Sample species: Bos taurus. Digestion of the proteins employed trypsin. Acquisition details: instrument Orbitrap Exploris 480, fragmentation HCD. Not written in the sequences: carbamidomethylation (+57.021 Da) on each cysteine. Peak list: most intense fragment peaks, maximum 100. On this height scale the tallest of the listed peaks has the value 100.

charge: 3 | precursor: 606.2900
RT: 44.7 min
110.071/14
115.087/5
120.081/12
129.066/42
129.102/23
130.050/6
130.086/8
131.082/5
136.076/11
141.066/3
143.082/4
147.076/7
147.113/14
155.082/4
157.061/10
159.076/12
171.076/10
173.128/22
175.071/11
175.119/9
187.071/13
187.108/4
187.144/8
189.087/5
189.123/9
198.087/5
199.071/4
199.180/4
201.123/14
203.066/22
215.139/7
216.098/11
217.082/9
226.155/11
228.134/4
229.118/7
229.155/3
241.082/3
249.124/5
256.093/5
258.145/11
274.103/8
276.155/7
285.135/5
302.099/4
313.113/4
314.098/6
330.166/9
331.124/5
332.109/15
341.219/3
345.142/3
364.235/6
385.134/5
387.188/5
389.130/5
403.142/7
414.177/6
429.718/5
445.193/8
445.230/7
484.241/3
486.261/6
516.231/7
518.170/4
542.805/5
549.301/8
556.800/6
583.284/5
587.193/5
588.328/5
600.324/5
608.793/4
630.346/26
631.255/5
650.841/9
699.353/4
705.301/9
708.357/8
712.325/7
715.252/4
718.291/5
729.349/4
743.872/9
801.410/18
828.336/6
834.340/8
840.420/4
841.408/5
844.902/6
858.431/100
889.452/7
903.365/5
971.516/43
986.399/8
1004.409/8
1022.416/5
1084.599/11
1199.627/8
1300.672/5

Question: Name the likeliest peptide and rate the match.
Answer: GASDAN[+0.9840]TDLIGGNPKEEK, probability 95%

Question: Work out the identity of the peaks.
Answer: y(1) (147.113) | y(2) (276.155) | y(5) (630.346) | y(7) (801.410) | y(8) (858.431) | y(8)^2 (429.718) | y(9) (971.516) | y(9)^2 (486.261) | y(10) (1084.599) | y(10)^2 (542.805) | y(11) (1199.627) | y(12) (1300.672) | y(12)^2 (650.841) | y(13)^2 (708.357) | y(14)^2 (743.872) | y(16)^2 (844.902) | b(2) (129.066) | b(3) (216.098) | b(4) (331.124) | y(1)-H2O (129.102) | y(1)-NH3 (130.086) | y(2)-H2O (258.145) | y(3)-H2O (387.188) | y(8)-H2O (840.420) | y(8)-NH3 (841.408) | y(13)-H2O^2 (699.353) | b(3)-H2O (198.087) | b(4)-H2O (313.113) | b(8)-H2O (715.252) | b(9)-H2O (828.336) | int. AS-CO (131.082) | int. AS-H2O (141.066) | int. AS (159.076) | int. SD-CO (175.071) | int. DA (187.071) | int. N[+0.9840]T-CO (189.087) | int. N[+0.9840]T-H2O (199.071) | int. DL-CO (201.123) | int. SD (203.066) | int. N[+0.9840]T (217.082) | int. PK (226.155) | int. IGG (228.134) | int. DL (229.118) | int. ASD-H2O (256.093) | int. ASD (274.103) | int. DAN[+0.9840] (302.099) | int. N[+0.9840]TD-H2O (314.098) | int. TDL (330.166) | int. N[+0.9840]TD (332.109) | int. LIGG (341.219) | int. ASDA (345.142) | int. SDAN[+0.9840] (389.130) | int. DAN[+0.9840]T (403.142) | int. N[+0.9840]TDL (445.193) | int. PKEE (484.241)

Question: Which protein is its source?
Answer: Monocarboxylate transporter 1 (SLC16A1, Q3MHW6), residues 225 to 242.

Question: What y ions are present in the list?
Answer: y1, y2, y5, y7, y8, y9, y10, y11, y12, y13, y14 and y16.